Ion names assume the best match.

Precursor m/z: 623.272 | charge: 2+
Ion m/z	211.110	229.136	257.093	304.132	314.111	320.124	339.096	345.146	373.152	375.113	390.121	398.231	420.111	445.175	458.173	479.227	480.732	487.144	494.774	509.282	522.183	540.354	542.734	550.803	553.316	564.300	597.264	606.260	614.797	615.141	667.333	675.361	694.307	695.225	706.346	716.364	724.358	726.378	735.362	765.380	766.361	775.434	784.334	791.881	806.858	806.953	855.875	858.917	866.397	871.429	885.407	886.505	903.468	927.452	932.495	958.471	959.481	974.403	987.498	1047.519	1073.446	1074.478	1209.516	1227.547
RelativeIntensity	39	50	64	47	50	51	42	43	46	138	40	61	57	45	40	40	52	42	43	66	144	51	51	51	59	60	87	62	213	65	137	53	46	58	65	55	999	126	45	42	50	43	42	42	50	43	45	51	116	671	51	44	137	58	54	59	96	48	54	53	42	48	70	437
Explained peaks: {"y5": 724.358, "y6": 871.429, "b5": 522.183, "b4": 375.113, "y4": 667.333, "y5-H2O": 706.346, "y7": 958.471, "internal FGD": 320.124}
Candidate: GDDSFGDK[+86.0368]YR (uncertain)
Precursor neutral mass: 1244.529 Da

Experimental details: Material from Mus musculus was analysed. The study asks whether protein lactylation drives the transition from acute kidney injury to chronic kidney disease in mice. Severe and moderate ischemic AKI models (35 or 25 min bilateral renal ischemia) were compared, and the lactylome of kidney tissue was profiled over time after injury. Experimental condition: material: kidney. enzyme=trypsin. The mass spectrometer used for acquisition was timsTOF Pro. Peaks come from MaxQuant's processed lists, in which most multiply charged fragments are given as 1+.